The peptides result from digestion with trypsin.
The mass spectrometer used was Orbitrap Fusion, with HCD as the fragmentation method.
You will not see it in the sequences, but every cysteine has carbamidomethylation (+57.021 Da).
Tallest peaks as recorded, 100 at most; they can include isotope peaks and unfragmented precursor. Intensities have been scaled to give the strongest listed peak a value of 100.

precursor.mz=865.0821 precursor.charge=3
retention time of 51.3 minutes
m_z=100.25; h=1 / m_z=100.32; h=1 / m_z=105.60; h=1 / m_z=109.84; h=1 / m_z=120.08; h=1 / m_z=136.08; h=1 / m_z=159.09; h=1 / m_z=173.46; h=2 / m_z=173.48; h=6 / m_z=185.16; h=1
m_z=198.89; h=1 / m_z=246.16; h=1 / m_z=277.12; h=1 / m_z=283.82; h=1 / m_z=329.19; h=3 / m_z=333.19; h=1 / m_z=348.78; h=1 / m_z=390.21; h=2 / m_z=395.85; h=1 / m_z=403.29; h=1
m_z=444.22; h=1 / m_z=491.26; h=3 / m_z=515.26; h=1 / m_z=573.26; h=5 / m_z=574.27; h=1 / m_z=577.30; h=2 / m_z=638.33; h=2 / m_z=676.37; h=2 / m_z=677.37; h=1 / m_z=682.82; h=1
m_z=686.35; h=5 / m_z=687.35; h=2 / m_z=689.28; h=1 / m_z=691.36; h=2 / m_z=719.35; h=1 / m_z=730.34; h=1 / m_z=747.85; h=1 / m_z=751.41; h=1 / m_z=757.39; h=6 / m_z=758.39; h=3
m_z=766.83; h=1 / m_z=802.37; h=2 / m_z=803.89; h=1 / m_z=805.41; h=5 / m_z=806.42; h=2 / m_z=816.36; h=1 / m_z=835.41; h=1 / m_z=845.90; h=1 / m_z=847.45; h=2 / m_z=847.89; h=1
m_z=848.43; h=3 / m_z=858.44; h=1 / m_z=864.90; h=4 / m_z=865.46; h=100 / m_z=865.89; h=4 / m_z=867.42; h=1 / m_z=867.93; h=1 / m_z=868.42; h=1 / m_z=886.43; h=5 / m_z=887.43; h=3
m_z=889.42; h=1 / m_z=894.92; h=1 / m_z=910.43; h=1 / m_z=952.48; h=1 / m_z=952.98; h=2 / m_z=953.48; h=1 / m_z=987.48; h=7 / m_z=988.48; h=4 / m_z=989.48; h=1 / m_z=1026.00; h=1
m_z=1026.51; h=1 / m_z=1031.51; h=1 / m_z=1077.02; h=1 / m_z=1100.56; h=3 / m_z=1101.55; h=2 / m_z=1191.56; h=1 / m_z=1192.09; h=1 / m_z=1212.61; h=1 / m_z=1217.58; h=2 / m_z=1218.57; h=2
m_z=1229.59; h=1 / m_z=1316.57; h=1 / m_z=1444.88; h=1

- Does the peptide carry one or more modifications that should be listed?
  No modifications to list.

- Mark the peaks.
  329.19 is y3+ | 444.22 is y4+ | 573.26 is y5+ | 686.35 is y6+ | 757.39 is y7+ | 886.43 is y8+ | 987.48 is y9+ | 1100.56 is y10+ | 894.92 is y16++ | 577.30 is b5+ | 676.37 is b6+ | 805.41 is b7+ | 1031.51 is b9+ | 1217.58 is b11+ | 682.82 is b12++ | 803.89 is b14++ | 845.90 is b15-NH3++ | 910.43 is b16-NH3++ | 277.12 is int EF | 689.28 is int PEGEFE | 120.08 is immonium F | 136.08 is immonium Y | 574.27 is y5+ M+1 | 677.37 is b6+ M+1 | 687.35 is y6+ M+1 | 758.39 is y7+ M+1 | 806.42 is b7+ M+1 | 887.43 is y8+ M+1 | 988.48 is y9+ M+1 | 989.48 is y9+ M+2 | 1218.57 is b11+ M+1

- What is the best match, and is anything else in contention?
  KYEGVVEPEGEFELTEAIEDGPR 99%

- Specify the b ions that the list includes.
  b5, b6, b7, b9, b11, b12 and b14.

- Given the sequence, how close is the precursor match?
  With a calculated m/z of 865.0817, the error comes to +0.5 ppm.

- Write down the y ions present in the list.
  y3, y4, y5, y6, y7, y8, y9, y10 and y16.

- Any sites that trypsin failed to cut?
  1 skipped, after K1.